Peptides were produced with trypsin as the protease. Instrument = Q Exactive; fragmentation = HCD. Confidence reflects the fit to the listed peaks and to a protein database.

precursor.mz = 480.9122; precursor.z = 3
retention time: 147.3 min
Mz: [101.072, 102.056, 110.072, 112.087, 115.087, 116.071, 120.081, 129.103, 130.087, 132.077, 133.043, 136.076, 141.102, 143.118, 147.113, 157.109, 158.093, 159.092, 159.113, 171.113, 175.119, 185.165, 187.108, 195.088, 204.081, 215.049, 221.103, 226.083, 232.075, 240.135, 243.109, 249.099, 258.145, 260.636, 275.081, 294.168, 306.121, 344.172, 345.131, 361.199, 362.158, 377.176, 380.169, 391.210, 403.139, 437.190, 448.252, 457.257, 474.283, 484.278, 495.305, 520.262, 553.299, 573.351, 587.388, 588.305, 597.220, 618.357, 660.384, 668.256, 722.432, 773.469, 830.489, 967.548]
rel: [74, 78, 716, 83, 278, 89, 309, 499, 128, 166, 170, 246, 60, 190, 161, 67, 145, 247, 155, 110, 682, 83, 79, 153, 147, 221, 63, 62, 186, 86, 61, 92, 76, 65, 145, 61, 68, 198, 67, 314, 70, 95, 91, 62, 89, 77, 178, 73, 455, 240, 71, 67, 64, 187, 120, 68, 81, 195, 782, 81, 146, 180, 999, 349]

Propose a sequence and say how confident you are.
AC[Carbamidomethyl]NQHGISVIWR
Estimated confidence: 99%
Not ruled out: none found

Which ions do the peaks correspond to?
175.12 [y(1)], 361.20 [y(2)], 474.28 [y(3)], 573.35 [y(4)], 660.38 [y(5)], 773.47 [y(6)], 830.49 [y(7)], 967.55 [y(8)], 484.28 [y(8)^2+], 232.08 [b(2)], 306.12 [b(5)^2+], 668.26 [b(6)], 157.11 [y(1)-H2O], 158.09 [y(1)-NH3], 344.17 [y(2)-NH3], 457.26 [y(3)-NH3], 204.08 [a(2)], 143.12 [internal-GI-CO], 159.11 [internal-SV-CO], 171.11 [internal-GI], 187.11 [internal-SV], 195.09 [internal-HG], 240.14 [internal-GIS-H2O], 243.11 [internal-NQ], 258.15 [internal-GIS], 275.08 [internal-C[Carbamidomethyl]N], 380.17 [internal-NQH], 403.14 [internal-C[Carbamidomethyl]NQ], 437.19 [internal-NQHG], 101.07 [Imm-Q], 110.07 [Imm-H], 112.09 [Imm-R-NH3], 133.04 [Imm-C(cam)], 159.09 [Imm-W]

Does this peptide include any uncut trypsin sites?
It has none.

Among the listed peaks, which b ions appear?
b2, b5 and b6.